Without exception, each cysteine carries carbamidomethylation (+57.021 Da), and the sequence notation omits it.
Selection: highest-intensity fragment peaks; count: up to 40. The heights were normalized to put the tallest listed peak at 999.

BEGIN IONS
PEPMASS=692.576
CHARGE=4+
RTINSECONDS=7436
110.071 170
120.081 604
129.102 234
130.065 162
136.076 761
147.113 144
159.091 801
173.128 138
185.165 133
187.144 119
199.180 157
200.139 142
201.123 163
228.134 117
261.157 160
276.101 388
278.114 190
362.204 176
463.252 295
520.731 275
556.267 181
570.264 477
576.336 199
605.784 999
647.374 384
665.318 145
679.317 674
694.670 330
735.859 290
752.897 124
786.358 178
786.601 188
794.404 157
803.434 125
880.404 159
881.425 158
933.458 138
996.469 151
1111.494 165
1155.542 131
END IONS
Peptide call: YGGHSSHVTNVAFLWDDSM[+15.9949]ALTTGGK
Probability correct: 99%
Molecular formula: C121H179N33O40S
Calculated mass: 2766.2708 Da
Explained intensity: 71%
Observed mass: 2766.275 Da
Stretches of unproven order: Y1-G3, H4-N10, D17-S18
Identified fragments: 110.071 [H immonium]; 120.081 [F immonium]; 129.102 [y1-H2O]; 136.076 [Y immonium]; 147.113 [y1]; 159.091 [W immonium]; 173.128 [VT-CO internal]; 201.123 [VT internal]; 261.157 [y3]; 278.114 [b3]; 362.204 [y4]; 463.252 [y5]; 520.731 [b10++]; 570.264 [b11++]; 576.336 [y6]; 605.784 [b12++]; 647.374 [y7]; 679.317 [b13++]; 735.859 [b14++]; 794.404 [y8]; 996.469 [y10]; 1111.494 [y11]

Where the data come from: Derived from Homo sapiens. Sample details: material: prostate tissue, FFPE radical prostatectomy; extract: whole cell protein extract, FASP digest; method: super-SILAC spike-in, SAX fractionation, Q Exactive. The digest was prepared with trypsin. These are HCD spectra.